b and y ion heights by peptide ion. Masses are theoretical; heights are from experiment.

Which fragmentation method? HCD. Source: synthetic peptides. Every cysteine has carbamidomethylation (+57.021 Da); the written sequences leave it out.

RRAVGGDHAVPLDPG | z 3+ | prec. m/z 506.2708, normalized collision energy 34
(173.092 100.00) y2 / (288.119 14.00) y3 / (356.696 37.99) b7++ / (425.226 30.00) b8++ / (460.744 72.02) b9++ /
(498.256 4.00) y5 / (510.278 58.01) b10++ / (558.805 9.00) b11++ / (615.347 9.00) b12++ / (672.860 56.98) b13++ /
(712.385 14.00) b7 / (1019.549 2.00) b10

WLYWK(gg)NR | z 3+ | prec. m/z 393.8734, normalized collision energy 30
(175.119 48.00) y1 / (266.154 1.00) y3++ / (289.162 100.00) y2 / (300.171 26.00) b2 / (359.193 13.00) y4++ /
(463.234 10.00) b3 / (531.300 91.99) y3 / (649.313 5.00) b4 / (717.379 72.02) y4 / (880.442 12.00) y5

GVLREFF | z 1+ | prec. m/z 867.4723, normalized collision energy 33
(157.097 19.10) b2 / (166.086 23.60) y1 / (270.181 34.84) b3 / (313.155 22.47) y2 / (426.282 100.00) b4 /
(442.197 11.24) y3 / (555.325 79.79) b5 / (598.298 19.10) y4 / (702.393 58.45) b6 / (711.382 16.86) y5

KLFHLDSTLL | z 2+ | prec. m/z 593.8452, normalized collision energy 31
(132.102 36.01) y1 / (245.186 47.00) y2 / (377.716 23.00) b6++ / (421.232 8.00) b7++ / (471.756 37.99) b8++ /
(526.314 13.00) b4 / (528.298 15.00) b9++ / (639.398 14.00) b5 / (754.425 29.00) b6 / (798.436 13.00) y7 /
(942.504 100.00) b8 / (1055.588 33.01) b9

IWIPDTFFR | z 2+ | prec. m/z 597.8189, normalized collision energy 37
(175.119 20.00) y1 / (300.171 68.02) b2 / (322.187 3.00) y2 / (391.695 6.00) y6++ / (469.256 2.00) y3 /
(570.303 50.98) y4 / (685.330 9.00) y5 / (726.382 2.00) b6 / (782.383 100.00) y6 / (895.467 31.01) y7 /
(1081.547 6.00) y8

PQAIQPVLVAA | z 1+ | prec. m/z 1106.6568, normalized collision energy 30
(226.119 48.00) b2 / (297.156 100.00) b3 / (373.245 2.00) y4 / (410.240 68.02) b4 / (538.298 79.00) b5 /
(569.366 22.00) y6 / (635.351 11.00) b6 / (697.424 7.00) y7 / (734.420 24.00) b7 / (847.504 26.00) b8 /
(946.572 17.00) b9 / (1017.609 5.00) b10